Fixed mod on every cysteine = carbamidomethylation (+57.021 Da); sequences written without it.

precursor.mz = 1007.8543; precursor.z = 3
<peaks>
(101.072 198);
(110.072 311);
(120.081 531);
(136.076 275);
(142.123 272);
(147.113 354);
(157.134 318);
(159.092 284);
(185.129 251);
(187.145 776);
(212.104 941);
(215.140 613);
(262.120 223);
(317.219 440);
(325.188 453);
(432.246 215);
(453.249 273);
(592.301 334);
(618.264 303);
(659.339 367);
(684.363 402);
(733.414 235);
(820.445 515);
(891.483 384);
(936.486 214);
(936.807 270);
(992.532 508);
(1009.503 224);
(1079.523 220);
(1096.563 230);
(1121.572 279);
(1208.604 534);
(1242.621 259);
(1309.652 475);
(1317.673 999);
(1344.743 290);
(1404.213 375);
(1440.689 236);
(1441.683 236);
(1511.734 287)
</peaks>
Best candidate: LTPNLQYIVMHSIAMTSETASSTIDGLK
Assignment confidence: 99%
Mods: none
Calculated monoisotopic mass: 3020.5199 Da
Intensity explained: 65%
Bond coverage: 14 of 27
Organism: Homo sapiens
Order not shown by the fragments: L1-T2, P3-Y7, I8-I13, S22-I24, G26-L27
Identified fragments: imm. Q = 101.07; imm. H = 110.07; imm. Y = 136.08; y1 = 147.11; IA-CO internal = 157.13; IA internal = 185.13; a2 = 187.15; PN internal = 212.10; b2 = 215.14; y3 = 317.22; PNL internal = 325.19; y4 = 432.25; PNLQ internal = 453.25; y7 = 733.41; y8 = 820.45; y9 = 891.48; y10 = 992.53; y21(2+) = 1096.56; y11 = 1121.57; y12 = 1208.60; y13 = 1309.65; y26(2+) = 1404.21; y14 = 1440.69; y14 iso1 = 1441.68; y15 = 1511.73

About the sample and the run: Origin (species): Homo sapiens. Sample conditions: material: cell line; strain: TOV112D. Digest: trypsin. Fragmented using HCD.